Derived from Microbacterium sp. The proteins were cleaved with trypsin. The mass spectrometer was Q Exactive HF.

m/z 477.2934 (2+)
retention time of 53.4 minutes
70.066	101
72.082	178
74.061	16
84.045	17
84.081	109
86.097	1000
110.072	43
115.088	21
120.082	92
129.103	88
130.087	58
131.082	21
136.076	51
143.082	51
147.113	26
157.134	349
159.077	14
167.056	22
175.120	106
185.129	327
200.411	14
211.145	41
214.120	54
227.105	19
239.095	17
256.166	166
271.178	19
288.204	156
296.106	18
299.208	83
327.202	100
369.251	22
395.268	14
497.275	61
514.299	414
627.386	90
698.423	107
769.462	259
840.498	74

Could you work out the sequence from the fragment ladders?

The precursor's neutral mass is 952.572 Da, given m/z 477.2934 and charge 2+.

y-ion series, C-terminus onward, starting at 19.018 (water plus a proton):
y1 175.120: +156.102 = R
y2 288.204: +113.084 = L/I
y4 514.299: +226.095 = perhaps E + P (order unknown)
y5 627.386: +113.087 = L/I
y6 698.423: +71.037 = A
y7 769.462: +71.039 = A
y8 840.498: +71.036 = A
From the final y ion to the full peptide (MH+): 113.08 = L/I

b series, reading in from the N-terminus, initial value a proton (1.007):
b2 185.129: +184.122 = perhaps A + L/I (order unknown)
b3 256.166: +71.037 = A
b4 327.202: +71.036 = A

Putting the steps together: LAAAL[226.095 Da]LR. This is not a full sequence. Each L may be isoleucine.

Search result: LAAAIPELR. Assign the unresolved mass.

226.095 = PE (calculated 226.095)
Calculated mass 952.571 Da; observed 952.572 Da.

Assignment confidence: 99%
Peaks accounted for: 70.066 [imm P], 84.045 [imm E-H2O], 86.097 [imm L/I], 115.088 [internal AA-CO], 143.082 [internal AA], 157.134 [a2], 175.120 [y1], 185.129 [b2], 211.145 [internal IP], 214.120 [internal AAA], 227.105 [internal PE], 256.166 [b3], 271.178 [y2-NH3], 288.204 [y2], 299.208 [a4], 327.202 [b4], 497.275 [y4-NH3], 514.299 [y4], 627.386 [y5], 698.423 [y6], 769.462 [y7], 840.498 [y8]